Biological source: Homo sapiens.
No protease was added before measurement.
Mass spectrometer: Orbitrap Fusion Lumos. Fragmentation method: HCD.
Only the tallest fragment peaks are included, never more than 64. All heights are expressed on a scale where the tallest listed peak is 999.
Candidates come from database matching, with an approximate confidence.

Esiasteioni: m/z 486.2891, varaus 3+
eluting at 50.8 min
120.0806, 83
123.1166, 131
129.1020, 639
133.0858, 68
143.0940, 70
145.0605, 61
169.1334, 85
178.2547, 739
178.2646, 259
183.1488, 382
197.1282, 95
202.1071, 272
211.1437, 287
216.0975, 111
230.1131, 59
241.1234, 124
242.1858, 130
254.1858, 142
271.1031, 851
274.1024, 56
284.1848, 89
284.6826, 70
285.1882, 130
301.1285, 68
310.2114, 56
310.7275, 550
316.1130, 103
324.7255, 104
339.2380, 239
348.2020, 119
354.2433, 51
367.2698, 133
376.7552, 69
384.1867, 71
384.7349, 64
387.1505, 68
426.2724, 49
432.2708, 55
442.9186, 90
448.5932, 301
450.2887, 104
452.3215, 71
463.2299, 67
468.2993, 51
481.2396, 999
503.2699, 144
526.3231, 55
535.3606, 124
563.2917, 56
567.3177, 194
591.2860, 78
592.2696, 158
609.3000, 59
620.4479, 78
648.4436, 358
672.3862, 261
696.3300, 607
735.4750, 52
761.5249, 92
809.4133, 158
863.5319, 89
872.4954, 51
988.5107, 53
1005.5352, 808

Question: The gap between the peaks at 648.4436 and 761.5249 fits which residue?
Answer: Subtraction gives 113.0813, which matches the residue mass of leucine or isoleucine (L/I) (113.0841).

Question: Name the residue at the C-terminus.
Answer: D (aspartate).

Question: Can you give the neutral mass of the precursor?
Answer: From (m/z − 1.00728) × 3 we get 1455.845 Da.

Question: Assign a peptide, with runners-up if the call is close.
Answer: LPLKPVISQPIHD
Match confidence: 0.99

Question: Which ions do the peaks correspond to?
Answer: 169.1334 [PV-CO internal] | 183.1488 [a(2)] | 197.1282 [PV internal] | 211.1437 [b(2)] | 216.0975 [SQ internal] | 241.1234 [y(4)^2+] | 242.1858 [LK internal] | 271.1031 [y(2)] | 310.2114 [PVI internal] | 324.7255 [b(6)^2+] | 339.2380 [PLK internal] | 348.2020 [PIH internal] | 384.1867 [y(3)] | 448.5932 [y(12)^3+] | 452.3215 [b(4)] | 463.2299 [y(4)-H2O] | 481.2396 [y(4)] | 503.2699 [y(9)^2+] | 535.3606 [PLKPV internal] | 567.3177 [y(10)^2+] | 591.2860 [y(5)-H2O] | 592.2696 [y(5)-NH3] | 609.3000 [y(5)] | 620.4479 [a(6)] | 648.4436 [b(6)] | 672.3862 [y(12)^2+] | 696.3300 [y(6)] | 761.5249 [b(7)] | 809.4133 [y(7)] | 988.5107 [y(9)-NH3] | 1005.5352 [y(9)]